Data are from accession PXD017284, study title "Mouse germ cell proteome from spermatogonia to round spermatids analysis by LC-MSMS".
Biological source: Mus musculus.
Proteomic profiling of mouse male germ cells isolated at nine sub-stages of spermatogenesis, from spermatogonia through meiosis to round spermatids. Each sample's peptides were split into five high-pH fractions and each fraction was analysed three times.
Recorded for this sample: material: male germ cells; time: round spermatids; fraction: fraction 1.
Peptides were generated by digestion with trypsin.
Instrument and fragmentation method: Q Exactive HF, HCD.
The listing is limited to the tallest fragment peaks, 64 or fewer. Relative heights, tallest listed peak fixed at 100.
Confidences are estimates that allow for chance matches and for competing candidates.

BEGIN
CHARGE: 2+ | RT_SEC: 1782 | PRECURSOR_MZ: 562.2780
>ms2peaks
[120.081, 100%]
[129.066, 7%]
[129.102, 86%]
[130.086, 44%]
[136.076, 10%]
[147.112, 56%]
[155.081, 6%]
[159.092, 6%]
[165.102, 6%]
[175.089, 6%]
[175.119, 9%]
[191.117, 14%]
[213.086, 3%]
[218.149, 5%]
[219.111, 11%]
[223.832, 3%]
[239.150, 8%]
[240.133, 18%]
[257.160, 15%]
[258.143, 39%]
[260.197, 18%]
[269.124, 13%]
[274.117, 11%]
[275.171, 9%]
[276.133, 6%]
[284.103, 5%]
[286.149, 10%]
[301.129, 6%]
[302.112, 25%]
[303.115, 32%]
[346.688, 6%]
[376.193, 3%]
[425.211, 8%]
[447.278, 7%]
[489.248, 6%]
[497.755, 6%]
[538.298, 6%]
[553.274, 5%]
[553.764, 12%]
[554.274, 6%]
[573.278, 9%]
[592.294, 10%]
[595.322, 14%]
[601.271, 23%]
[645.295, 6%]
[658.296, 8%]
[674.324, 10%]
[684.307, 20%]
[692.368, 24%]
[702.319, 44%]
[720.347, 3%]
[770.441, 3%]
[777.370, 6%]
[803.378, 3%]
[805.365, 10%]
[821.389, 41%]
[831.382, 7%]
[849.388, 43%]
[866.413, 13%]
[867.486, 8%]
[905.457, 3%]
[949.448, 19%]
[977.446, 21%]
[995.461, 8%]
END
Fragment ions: y1 +K (147.112), y2 +Q (275.171), y7^2 (497.755), b2 +ER (286.149), b4 +WE (601.271), b5 +T (702.319), b6 +F (849.388), b7 +Q (977.446), y1-H2O (129.102), y1-NH3 (130.086), y2-H2O (257.160), y2-NH3 (258.143), y7-NH3^2 (489.248), b2-NH3 (269.124), b5-H2O (684.307), b6-H2O (831.382), a4 (573.278), a5 (674.324), a6 (821.389), a7 (949.448), parent-H2O^2 (553.274), parent-NH3^2 (553.764), FQ internal (276.133), imm F (120.081), imm W (159.092)
Possible peptides: {"ERWETFQK": "high"}
Mods: none; Theoretical neutral mass: 1122.5458 Da; Mass error: -3.9 ppm; Matched intensity: 64%; Species: Mus musculus; Neutral mass: 1122.541 Da; Order not fixed by the main ion series: W3-E4